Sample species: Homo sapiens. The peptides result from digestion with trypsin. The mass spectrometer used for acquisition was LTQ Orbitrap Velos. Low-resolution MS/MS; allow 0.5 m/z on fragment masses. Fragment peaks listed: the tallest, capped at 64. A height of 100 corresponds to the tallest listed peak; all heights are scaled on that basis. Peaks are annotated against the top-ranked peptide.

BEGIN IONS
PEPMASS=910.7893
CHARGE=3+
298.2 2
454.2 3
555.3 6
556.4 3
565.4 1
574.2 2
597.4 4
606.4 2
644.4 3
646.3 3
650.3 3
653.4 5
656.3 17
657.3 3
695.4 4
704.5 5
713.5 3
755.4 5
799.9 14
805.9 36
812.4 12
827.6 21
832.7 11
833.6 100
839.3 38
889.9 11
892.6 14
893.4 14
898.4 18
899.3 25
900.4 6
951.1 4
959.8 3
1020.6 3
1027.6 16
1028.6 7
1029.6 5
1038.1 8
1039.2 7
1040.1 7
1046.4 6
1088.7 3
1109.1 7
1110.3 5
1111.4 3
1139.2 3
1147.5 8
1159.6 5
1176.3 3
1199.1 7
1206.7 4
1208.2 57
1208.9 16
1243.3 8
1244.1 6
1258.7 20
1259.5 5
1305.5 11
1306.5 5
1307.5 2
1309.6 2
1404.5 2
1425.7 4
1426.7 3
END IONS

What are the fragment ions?
298.2,b3-H2O
454.2,y3
555.3,y4
556.4,y4 isotope
574.2,y10(2+)
653.4,y12(2+)
656.3,y5
657.3,y5 isotope
713.5,b13(2+)
755.4,y6
805.9,y22(3+)
812.4,y7
827.6,y15(2+)
833.6,y23-H2O(3+) or b16-H2O(2+)
839.3,y23(3+)
899.3,y8
900.4,y8 isotope
959.8,b18(2+)
1027.6,y19(2+)
1038.1,b20(2+)
1046.4,y9
1088.7,b21(2+)
1109.1,y20(2+)
1139.2,b22(2+)
1147.5,y10
1159.6,y21(2+)
1208.2,y22(2+)
1258.7,y23(2+)
1305.5,y12
1306.5,y12 isotope
1404.5,y13
1425.7,b13
1426.7,b13 isotope

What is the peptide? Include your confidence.
#1 LTTPTYGDLNHLVSATM(+15.99)SGVTTC(+57.02)LR(+6.02), 0.99

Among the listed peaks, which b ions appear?
b13, b18, b20, b21 and b22.

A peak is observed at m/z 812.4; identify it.
m/z 812.4 is identified as y7, representing the last 7 residues (GVTTCLR), charge 1+.

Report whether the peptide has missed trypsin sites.
Count: 0.

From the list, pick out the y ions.
y3, y4, y5, y6, y7, y8, y9, y10, y12, y13, y15, y19, y20, y21, y22 and y23.